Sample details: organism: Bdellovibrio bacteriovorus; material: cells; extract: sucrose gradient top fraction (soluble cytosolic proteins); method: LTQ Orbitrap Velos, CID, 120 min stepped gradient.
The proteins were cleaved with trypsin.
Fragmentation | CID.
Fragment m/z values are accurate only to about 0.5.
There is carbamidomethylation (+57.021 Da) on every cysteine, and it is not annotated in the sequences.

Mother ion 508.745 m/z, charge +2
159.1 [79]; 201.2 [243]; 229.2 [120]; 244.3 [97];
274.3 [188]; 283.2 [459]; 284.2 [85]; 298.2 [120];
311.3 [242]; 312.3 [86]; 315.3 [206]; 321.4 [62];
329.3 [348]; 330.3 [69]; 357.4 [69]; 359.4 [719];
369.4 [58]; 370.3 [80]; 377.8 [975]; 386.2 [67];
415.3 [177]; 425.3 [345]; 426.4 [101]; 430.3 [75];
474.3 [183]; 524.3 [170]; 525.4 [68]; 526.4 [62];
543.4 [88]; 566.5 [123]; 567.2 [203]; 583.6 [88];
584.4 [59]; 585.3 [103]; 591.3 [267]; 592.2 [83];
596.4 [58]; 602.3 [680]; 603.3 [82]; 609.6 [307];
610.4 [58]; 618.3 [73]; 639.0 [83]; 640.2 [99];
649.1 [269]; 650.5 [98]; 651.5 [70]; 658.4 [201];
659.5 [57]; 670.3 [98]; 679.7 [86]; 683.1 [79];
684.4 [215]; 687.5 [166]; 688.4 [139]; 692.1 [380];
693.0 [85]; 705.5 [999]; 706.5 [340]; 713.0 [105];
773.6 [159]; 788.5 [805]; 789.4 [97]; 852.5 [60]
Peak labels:
- imm W, 159.1
- a2, 201.2
- b2, 229.2
- y3, 359.4
- b3, 415.3
- y4, 474.3
- b4, 543.4
- y5-NH3, 585.3
- y5, 602.3
- y5 iso1, 603.3
- b5, 658.4
- b5 iso1, 659.5
- y6, 788.5
- y6 iso1, 789.4
Ranked matches: {"DIWQDPSR": "99%"}
Mods: none | Monoisotopic mass: 1015.4723 Da | Bonds covered: 4 of 7 | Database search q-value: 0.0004 | Precursor neutral mass: 1015.475 Da | Order not fixed by the main ion series: D1-I2, P6-R8